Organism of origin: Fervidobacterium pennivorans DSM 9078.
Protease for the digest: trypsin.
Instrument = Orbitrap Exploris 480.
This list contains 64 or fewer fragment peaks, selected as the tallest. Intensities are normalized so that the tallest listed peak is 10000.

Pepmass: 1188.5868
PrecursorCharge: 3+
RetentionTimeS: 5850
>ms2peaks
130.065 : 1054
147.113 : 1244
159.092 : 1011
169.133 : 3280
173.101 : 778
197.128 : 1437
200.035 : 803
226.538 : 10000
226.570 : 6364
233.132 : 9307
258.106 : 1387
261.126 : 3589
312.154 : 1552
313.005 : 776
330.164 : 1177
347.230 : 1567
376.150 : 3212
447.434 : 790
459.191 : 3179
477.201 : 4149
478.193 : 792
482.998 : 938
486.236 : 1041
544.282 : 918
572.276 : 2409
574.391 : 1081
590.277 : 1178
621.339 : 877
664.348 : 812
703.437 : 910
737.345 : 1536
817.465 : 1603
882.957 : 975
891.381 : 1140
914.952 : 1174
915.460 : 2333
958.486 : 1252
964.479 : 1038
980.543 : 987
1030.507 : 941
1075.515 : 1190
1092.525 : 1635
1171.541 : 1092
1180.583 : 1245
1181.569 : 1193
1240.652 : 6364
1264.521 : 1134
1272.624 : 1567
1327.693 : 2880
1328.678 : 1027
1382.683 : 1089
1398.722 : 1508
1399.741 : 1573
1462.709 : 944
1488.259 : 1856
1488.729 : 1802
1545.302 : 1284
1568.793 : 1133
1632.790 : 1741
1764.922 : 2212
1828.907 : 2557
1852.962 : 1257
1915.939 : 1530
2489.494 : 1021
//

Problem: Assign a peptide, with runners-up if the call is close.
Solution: {"M[Oxidation]IDTLFNGLAIEQWSPVSM[Oxidation]ASPYYNEKVTVK": 0.99}

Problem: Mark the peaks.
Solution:
  147.113 y1
  159.092 Imm-W
  197.128 b2-CH4SO
  233.132 a2
  258.106 internal EQ
  261.126 b2
  312.154 b3-CH4SO
  330.164 internal IDT
  347.230 y3
  376.150 b3
  459.191 b4-H2O
  477.201 b4
  572.276 b5-H2O
  574.391 y5
  590.277 b5
  664.348 y11^2+
  703.437 y6
  737.345 b6
  817.465 y7
  882.957 y16-CH4SO^2+
  891.381 b8-NH3
  914.952 y16^2+
  915.460 y16^2+ M+1
  958.486 y17^2+
  980.543 y8
  1075.515 b10-NH3
  1092.525 b10
  1171.541 y20-NH3^2+
  1240.652 y10
  1327.693 y11
  1328.678 y23^2+
  1398.722 y12
  1462.709 b13
  1568.793 y14-CH4SO
  1632.790 y14
  1764.922 y16-CH4SO
  1828.907 y16
  1915.939 y17

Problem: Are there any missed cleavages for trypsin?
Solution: Count: 1. Location: after K27.

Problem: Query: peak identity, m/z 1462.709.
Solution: m/z 1462.709: b13, the first 13 residues (MIDTLFNGLAIEQ), charge 1+.